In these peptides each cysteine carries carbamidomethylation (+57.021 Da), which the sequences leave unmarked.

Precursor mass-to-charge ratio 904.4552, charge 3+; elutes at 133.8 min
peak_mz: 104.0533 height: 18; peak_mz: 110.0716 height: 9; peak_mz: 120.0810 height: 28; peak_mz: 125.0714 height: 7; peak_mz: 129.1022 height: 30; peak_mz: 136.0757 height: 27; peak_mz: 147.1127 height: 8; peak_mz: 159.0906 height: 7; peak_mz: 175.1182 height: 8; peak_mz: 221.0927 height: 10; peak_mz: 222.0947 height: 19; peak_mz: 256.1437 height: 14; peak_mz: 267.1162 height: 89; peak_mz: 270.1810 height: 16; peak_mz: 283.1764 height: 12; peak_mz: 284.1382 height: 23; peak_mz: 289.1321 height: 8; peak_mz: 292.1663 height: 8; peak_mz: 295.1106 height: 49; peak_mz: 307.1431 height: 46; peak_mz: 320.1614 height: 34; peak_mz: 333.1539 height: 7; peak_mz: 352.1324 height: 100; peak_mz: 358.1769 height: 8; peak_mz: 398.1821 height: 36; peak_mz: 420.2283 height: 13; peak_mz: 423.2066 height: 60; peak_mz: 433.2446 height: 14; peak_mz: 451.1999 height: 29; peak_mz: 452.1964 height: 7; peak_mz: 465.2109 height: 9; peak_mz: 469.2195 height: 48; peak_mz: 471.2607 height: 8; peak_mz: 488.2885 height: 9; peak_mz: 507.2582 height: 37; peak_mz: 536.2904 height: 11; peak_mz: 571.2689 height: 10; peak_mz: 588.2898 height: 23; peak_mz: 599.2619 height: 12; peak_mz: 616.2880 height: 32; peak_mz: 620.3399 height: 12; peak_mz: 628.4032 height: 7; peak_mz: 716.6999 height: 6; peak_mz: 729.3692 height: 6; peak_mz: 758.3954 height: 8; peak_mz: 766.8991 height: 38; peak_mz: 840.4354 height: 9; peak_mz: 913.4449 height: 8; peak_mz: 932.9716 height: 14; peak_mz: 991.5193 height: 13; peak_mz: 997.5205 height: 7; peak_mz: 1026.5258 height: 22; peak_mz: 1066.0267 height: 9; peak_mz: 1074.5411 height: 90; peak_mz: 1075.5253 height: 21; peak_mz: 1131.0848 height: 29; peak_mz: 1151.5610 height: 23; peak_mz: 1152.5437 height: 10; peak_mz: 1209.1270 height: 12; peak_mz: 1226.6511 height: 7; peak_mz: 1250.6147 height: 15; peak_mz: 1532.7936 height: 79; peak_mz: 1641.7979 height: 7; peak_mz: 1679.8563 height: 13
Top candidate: MYGVLPWNAFPGKVCGSNLLSICK (99%)
Modified residues: only the fixed ones
Calculated mass: 2710.3434 Da
Intensity explained: 82%
Cleavages seen: 15 of 23
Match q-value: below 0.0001
From protein: Myelin proteolipid protein (Plp1, P60202)
Protein positions: 206-229
Species: Mus musculus
Residues the ladder does not order: M1-Y2, P6-W7, N8-A9, P11-K13, G16-L19
Explained peaks:
imm(M)	104.0533
imm(F)	120.0810
y1-H2O	129.1022
imm(Y)	136.0757
y1	147.1127
imm(W)	159.0906
internal YG	221.0927
internal PW-CO	256.1437
a2	267.1162
internal GVL	270.1810
internal PGK	283.1764
internal PW	284.1382
y2-H2O	289.1321
b2	295.1106
y2	307.1431
internal YGV	320.1614
internal NAF	333.1539
b3	352.1324
internal PWN	398.1821
y3	420.2283
a4	423.2066
internal YGVL	433.2446
b4	451.1999
internal PWNA	469.2195
y4	507.2582
internal PWNAF	616.2880
y5	620.3399
y14++	766.8991
y15++	840.4354
y17++	932.9716
y9	991.5193
y19-NH3++	1066.0267
y19++	1074.5411
y20++	1131.0848
y10	1151.5610
y22++	1209.1270
y11	1250.6147
y14	1532.7936
y15	1679.8563

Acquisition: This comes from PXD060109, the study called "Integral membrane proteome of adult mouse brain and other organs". The sample was prepared from Mus musculus. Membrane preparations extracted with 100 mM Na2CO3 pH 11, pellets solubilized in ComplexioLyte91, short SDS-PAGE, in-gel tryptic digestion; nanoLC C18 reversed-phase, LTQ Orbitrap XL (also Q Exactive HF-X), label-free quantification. Conditions of this sample: genotype: wild type; material: forebrain; extract: integral membrane fraction (carbonate-extracted); time: adult. The peptides come from proteins digested with trypsin.